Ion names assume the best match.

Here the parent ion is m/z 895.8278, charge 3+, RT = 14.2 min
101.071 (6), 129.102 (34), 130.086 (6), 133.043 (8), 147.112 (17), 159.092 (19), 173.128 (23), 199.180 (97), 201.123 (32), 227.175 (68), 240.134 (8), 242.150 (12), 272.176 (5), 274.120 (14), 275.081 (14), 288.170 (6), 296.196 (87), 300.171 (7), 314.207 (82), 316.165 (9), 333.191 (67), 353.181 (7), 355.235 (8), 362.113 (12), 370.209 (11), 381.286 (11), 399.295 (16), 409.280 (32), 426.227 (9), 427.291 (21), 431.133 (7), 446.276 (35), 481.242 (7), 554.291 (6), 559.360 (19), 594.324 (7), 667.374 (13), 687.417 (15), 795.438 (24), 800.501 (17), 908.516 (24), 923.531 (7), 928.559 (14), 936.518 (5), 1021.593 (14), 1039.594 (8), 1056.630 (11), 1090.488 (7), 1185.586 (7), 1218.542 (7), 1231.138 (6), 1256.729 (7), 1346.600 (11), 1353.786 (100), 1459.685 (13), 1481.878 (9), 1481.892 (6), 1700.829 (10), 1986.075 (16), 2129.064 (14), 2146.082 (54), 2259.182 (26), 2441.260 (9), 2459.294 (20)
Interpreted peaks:
| m/z | ion |
|---|---|
| 147.112 | y1 +K |
| 333.191 | y2 +W |
| 446.276 | y3 +L |
| 559.360 | y4 +I |
| 687.417 | y5 +Q |
| 800.501 | y6 +L |
| 928.559 | y7 +Q |
| 1256.729 | y10 +TVQ |
| 1353.786 | y11 +P |
| 1481.878 | y12 +K |
| 936.518 | y16 2+ |
| 1986.075 | y17 +N |
| 2146.082 | y18 +C[Carbamidomethyl] |
| 2259.182 | y19 +I |
| 2459.294 | y21 +SL |
| 227.175 | b2 +IL |
| 314.207 | b3 +S |
| 427.291 | b4 +L |
| 129.102 | y1-H2O |
| 130.086 | y1-NH3 |
| 316.165 | y2-NH3 |
| 1039.594 | y8-NH3 |
| 2129.064 | y18-NH3 |
| 2441.260 | y21-H2O |
| 296.196 | b3-H2O |
| 409.280 | b4-H2O |
| 199.180 | a2 |
| 399.295 | a4 |
| 173.128 | int(LS-CO) |
| 201.123 | int(LS) |
| 242.150 | int(QL) |
| 272.176 | int(LW-CO) |
| 274.120 | int(IC[Carbamidomethyl]) |
| 275.081 | int(C[Carbamidomethyl]N) |
| 300.171 | int(LW) |
| 355.235 | int(LQI) |
| 362.113 | int(C[Carbamidomethyl]NS) |
| 370.209 | int(QQL) |
| 554.291 | int(PTVQQ) |
| 667.374 | int(PTVQQL) |
| 101.071 | imm Q |
| 133.043 | imm C(cam) |
| 159.092 | imm W |
Suggested sequence: ILSLIC[Carbamidomethyl]NSSSEKPTVQQLQILWK
Estimated confidence: 0.99
Mods: carbamidomethylation on C6
Molecular formula: C120H201N31O36S
Theoretical neutral mass: 2684.4571 Da
Error: +1.7 ppm
Matched intensity: 84%
Cleavages seen: 16 of 22
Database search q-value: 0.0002
Neutral mass: 2684.462 Da
Order not fixed by the main ion series: S8-E11, T14-Q16

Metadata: Proteins were cut into peptides with trypsin. Instrument of acquisition: Orbitrap Fusion Lumos.